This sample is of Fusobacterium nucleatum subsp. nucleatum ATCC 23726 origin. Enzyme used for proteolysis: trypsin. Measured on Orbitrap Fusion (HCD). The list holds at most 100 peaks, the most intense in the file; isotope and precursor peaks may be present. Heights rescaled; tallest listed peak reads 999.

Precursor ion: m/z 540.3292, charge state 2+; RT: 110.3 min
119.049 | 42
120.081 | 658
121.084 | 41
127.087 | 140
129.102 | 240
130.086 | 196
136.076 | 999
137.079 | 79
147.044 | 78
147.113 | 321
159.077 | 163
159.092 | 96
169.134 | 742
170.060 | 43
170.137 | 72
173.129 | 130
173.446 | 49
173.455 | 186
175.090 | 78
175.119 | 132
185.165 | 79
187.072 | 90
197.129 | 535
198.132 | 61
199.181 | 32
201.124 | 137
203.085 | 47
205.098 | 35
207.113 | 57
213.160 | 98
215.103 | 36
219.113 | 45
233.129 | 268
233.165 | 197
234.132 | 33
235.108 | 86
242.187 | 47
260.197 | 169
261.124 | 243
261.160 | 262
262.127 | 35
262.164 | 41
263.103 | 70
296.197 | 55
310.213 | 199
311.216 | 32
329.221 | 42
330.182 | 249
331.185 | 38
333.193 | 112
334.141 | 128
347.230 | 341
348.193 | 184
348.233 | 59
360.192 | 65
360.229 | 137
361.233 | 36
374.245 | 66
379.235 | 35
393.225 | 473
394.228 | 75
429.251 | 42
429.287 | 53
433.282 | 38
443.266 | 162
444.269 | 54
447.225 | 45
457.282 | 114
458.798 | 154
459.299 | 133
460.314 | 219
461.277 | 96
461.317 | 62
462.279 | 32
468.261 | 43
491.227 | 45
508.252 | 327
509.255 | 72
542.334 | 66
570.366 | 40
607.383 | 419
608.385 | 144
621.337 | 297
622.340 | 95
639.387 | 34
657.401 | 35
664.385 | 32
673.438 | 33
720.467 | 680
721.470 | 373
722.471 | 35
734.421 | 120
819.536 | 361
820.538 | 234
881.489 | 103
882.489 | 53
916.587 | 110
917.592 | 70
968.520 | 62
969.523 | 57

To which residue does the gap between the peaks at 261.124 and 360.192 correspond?
The observed gap, 99.068, agrees with the residue mass of valine (V), 99.068.

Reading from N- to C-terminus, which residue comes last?
Residue: lysine (K).

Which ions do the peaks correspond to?
imm. F (120.081), imm. F M+1 (121.084), y_1-H2O (129.102), y_1-NH3 (130.086), imm. Y (136.076), imm. Y M+1 (137.079), y_1 (147.113), a_2 (233.129), a_2 M+1 (234.132), y_2-H2O (242.187), y_2 (260.197), b_2 (261.124), b_2 M+1 (262.127), internal-PVI (310.213), internal-PVI M+1 (311.216), y_3-H2O (329.221), internal-FLS-H2O (330.182), internal-FLS-H2O M+1 (331.185), y_3 (347.230), internal-FLS (348.193), y_3 M+1 (348.233), b_3 (360.192), internal-VIF (360.229), internal-VIF M+1 (361.233), internal-IFL (374.245), internal-PVIF (457.282), y_8^2+ (458.798), y_8^2+ M+1 (459.299), y_4 (460.314), internal-IFLS (461.277), y_4 M+1 (461.317), internal-IFLS M+1 (462.279), internal-PVIFL (570.366), y_5 (607.383), y_5 M+1 (608.385), internal-PVIFLS (657.401), y_6 (720.467), y_6 M+1 (721.470), y_6 M+2 (722.471), y_7 (819.536), y_7 M+1 (820.538), y_8 (916.587), y_8 M+1 (917.592)

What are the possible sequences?
YPVIFLSLK
Confidence in the match: 98%
Other contenders: -

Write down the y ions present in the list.
y1, y2, y3, y4, y5, y6, y7 and y8.

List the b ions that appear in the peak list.
b2 and b3.